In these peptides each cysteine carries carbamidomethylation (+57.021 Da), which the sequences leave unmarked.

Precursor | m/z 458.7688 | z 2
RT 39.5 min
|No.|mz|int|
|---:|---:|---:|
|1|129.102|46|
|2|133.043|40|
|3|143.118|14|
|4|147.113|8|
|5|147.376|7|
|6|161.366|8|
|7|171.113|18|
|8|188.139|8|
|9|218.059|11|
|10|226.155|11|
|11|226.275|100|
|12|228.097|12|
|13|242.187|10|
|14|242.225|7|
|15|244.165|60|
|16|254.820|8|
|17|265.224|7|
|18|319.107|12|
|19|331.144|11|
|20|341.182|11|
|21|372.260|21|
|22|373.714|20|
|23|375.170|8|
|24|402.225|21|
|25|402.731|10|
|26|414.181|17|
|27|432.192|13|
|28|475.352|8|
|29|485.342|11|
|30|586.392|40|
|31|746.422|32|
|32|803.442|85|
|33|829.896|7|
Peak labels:
| m/z | ion |
|---|---|
| 147.113 | y1 +K |
| 244.165 | y2 +P |
| 372.260 | y3 +K |
| 485.342 | y4 +I |
| 586.392 | y5 +T |
| 746.422 | y6 +C |
| 373.714 | y6++ |
| 803.442 | y7 +G |
| 402.225 | y7++ |
| 171.113 | b2 +LG |
| 331.144 | b3 +C |
| 432.192 | b4 +T |
| 129.102 | y1-H2O |
| 226.155 | y2-H2O |
| 414.181 | b4-H2O |
| 143.118 | a2 |
| 218.059 | internal GC |
| 242.187 | internal IK |
| 319.107 | internal GCT |
| 375.170 | internal CTI |
| 133.043 | immonium C(cam) |
Candidates:
1) LGCTIKPK - 99%
PTMs: only the fixed ones
Calculated mass: 915.5212 Da
Mass error: +2.0 ppm
Bond coverage: 7 of 7
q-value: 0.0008
Order taken from the database: none

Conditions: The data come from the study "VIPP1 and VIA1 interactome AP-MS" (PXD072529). The study covers Synechocystis sp. PCC 6803 and Chlamydomonas reinhardtii. The study identifies interaction partners of the chloroplast protein VIA1 and the thylakoid remodelling factor VIPP1, using FLAG and anti-VIPP1 co-immunoprecipitation with mass spectrometry in Chlamydomonas reinhardtii under standard and high light, in wild type and via1 backgrounds, with bead-only or untagged controls. A FLAG IP of a tagged VIA1 ortholog in Synechocystis sp. PCC 6803 tests conservation. Sample conditions: extract: co-immunoprecipitation eluate, in-gel trypsin digest. The digest was prepared with trypsin. Fragmentation | HCD.